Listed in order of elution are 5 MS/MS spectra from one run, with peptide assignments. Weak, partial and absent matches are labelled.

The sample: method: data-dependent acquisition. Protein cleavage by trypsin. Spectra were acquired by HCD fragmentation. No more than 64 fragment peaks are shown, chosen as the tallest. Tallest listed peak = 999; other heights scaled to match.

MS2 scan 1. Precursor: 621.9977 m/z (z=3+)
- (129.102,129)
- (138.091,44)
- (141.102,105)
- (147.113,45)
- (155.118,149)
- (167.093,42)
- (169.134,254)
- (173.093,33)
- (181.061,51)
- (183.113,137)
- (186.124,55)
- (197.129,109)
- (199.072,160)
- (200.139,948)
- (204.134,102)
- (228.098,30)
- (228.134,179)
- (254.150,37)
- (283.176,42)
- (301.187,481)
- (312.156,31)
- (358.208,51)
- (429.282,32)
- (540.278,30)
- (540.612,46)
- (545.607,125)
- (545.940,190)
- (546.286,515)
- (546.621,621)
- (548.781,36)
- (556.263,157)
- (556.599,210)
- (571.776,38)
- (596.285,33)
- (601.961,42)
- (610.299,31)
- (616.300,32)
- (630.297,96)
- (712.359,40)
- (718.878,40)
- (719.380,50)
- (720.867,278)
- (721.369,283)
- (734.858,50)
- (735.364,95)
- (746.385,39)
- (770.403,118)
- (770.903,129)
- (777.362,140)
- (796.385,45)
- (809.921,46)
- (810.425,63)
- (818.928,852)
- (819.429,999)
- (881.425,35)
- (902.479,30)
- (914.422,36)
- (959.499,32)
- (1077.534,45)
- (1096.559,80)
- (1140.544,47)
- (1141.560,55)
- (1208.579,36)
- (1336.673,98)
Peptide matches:
1. NIPVGSTVHNVEM(cam)KPGK - possible, 50%
2. NIPVGSTVHNVE(cam)MKPGK - unlikely, 20%
Localization is not certain.
Ion assignments for the first candidate:
819.429 → y15++ M+1
200.139 → a2
818.928 → y15++
546.621 → y15+++ M+1
546.286 → y15+++
301.187 → y3
721.369 → y13++ M+1
720.867 → y13++
228.134 → b2
770.903 → y14++ M+1
129.102 → y1-H2O
770.403 → y14++
204.134 → y2
1096.559 → y9
810.425 → y15-H2O++ M+1
186.124 → y2-H2O
809.921 → y15-H2O++
147.113 → y1
283.176 → y3-H2O
712.359 → y13-NH3++
746.385 → y6
254.150 → internal-PVG
548.781 → y9++
429.282 → y4
959.499 → y8

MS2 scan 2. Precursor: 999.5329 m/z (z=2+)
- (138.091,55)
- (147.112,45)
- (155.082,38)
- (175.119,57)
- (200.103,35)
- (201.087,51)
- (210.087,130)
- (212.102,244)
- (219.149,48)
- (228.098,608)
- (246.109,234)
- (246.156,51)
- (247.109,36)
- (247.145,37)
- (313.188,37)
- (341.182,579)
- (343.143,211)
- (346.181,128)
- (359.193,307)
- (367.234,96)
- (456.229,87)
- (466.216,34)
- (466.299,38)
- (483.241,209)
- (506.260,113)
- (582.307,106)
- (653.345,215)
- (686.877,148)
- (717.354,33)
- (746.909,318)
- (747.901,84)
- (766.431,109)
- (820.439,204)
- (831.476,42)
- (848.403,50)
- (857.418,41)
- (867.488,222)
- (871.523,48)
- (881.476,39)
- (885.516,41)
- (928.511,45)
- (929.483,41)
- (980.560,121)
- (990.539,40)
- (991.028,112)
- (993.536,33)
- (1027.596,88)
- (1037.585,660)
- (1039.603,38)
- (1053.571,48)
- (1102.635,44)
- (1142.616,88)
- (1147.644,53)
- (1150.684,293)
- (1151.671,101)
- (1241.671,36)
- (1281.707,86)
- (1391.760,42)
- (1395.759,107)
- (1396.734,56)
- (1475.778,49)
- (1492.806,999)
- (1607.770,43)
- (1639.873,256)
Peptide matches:
1. (cam)-STIFPNMIGLTIAVHNGR - likely, 75%
Ion assignments:
1492.806 → y14
1037.585 → y10
228.098 → b2-H2O
341.182 → b3-H2O
746.909 → y14++
359.193 → b3
1639.873 → y15
212.102 → internal-PN
246.109 → b2
867.488 → y8
653.345 → y6
343.143 → internal-PNM
483.241 → y4
820.439 → y15++
346.181 → y3
980.560 → y9
506.260 → b4
991.028 → precursor-NH3++
766.431 → y7
1395.759 → y13
582.307 → y5
456.229 → internal-PNMI
1281.707 → y12
175.119 → y1
848.403 → b7
1475.778 → y14-NH3
990.539 → precursor-H2O++
466.216 → y4-NH3
717.354 → b6

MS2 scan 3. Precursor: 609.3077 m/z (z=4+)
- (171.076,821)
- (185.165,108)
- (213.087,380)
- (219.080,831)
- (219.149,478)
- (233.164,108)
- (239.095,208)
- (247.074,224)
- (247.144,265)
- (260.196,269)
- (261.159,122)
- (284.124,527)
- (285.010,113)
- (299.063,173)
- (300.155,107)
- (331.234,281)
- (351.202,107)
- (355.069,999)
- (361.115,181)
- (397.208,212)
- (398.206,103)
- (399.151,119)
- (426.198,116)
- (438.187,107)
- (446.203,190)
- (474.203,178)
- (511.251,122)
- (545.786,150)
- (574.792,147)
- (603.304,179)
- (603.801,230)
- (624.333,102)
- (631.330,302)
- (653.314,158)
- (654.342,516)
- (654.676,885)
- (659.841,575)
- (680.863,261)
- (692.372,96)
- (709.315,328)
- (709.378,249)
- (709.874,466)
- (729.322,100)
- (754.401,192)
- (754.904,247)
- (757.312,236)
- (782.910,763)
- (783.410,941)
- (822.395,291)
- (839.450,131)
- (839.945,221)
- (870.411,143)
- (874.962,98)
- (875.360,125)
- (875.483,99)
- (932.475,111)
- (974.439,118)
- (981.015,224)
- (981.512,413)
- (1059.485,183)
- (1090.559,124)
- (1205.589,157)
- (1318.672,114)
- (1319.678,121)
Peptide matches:
1. DMGGLPDALFVIDADHEH(cam)IAIK - unlikely, 30%
2. DMGGLPDALFVIDADH(cam)EHIAIK - unlikely, 25%
3. DMGGLPDALFVIDADHE(cam)HIAIK - unlikely, 10%
4. DMGGLPDALFVIDAD(cam)HEHIAIK - unlikely, 10%
Localization is not certain.
Ion assignments for the first candidate:
783.410 → y13++ M+1
654.676 → y17+++ M+1
219.080 → a2
782.910 → y13++
659.841 → y11++
284.124 → internal-PDA
654.342 → y17+++
981.512 → y17++ M+1
331.234 → y3
260.196 → y2
709.378 → y12++
757.312 → b8
603.801 → y10++ M+1
247.074 → b2
981.015 → y17++
839.945 → y14++ M+1
397.208 → internal-LPDA
446.203 → a5
361.115 → b4
603.304 → y10++
474.203 → b5
1205.589 → y10
545.786 → y9++
870.411 → b9
839.450 → y14++
1090.559 → y9
1319.678 → y11 M+1
1318.672 → y11
932.475 → y16++
300.155 → internal-DAL
729.322 → a8
874.962 → y15++

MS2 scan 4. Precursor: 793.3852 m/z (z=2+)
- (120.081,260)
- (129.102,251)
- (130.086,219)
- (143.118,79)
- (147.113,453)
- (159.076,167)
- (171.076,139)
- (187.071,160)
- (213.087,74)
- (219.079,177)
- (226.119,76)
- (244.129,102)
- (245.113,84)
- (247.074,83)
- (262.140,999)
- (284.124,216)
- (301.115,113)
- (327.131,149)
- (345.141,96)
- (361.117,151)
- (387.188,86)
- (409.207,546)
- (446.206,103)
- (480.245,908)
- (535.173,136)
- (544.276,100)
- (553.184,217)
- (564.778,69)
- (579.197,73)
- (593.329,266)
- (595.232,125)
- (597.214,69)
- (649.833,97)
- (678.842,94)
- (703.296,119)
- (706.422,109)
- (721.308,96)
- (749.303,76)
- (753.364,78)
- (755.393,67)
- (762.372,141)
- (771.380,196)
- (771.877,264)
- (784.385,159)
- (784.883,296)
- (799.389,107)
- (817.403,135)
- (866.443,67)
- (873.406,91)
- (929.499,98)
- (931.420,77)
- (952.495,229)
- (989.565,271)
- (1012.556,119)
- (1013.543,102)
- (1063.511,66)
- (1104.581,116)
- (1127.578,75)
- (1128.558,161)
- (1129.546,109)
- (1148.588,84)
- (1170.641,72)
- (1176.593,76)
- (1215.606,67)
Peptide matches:
1. DATGIDPVSLIAFDK plus an aluminium ion in place of three protons (+23.958 Da), site not determined - probable, 90%
Ion assignments:
262.140 → y2
480.245 → y4
409.207 → y3
147.113 → y1
784.883 → precursor-H2O++ M+1
989.565 → y9
593.329 → y5
120.081 → F immonium
129.102 → y1-H2O
130.086 → y1-NH3
159.076 → a2
1128.558 → y10
187.071 → b2
784.385 → precursor-H2O++
327.131 → b4-H2O
244.129 → y2-H2O
649.833 → y12++
345.141 → b4
245.113 → y2-NH3
579.197 → b6-H2O
564.778 → y10++
597.214 → b6

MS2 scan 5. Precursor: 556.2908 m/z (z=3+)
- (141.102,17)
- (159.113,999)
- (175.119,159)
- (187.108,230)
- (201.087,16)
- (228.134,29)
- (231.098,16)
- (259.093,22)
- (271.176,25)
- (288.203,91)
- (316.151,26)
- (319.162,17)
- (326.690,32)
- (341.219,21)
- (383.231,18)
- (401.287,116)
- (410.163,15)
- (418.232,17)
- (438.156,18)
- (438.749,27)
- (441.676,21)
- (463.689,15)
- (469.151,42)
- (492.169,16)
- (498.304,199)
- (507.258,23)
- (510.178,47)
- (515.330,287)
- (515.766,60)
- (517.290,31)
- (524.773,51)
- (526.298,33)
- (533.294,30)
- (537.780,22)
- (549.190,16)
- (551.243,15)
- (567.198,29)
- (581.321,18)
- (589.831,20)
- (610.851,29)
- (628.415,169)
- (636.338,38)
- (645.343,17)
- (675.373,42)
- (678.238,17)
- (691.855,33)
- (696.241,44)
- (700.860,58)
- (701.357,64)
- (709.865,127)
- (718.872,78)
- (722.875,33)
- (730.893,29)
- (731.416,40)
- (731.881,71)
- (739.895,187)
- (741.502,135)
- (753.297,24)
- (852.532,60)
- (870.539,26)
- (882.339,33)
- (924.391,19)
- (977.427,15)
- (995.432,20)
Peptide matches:
1. SVEELNTELLNLLR with an aluminium ion in place of three protons (+23.958 Da) (unlocalised) - probable, 90%
Ion assignments:
159.113 → a2
515.330 → y4
187.108 → b2
498.304 → y4-NH3
628.415 → y5
175.119 → y1
741.502 → y6
401.287 → y3
288.203 → y2
731.881 → y12-H2O++
852.532 → y7-H2O
510.178 → internal-EE(al)LN
469.151 → b4
228.134 → internal-LN
316.151 → b3
870.539 → y7
271.176 → y2-NH3
341.219 → internal-LLN
231.098 → internal-TE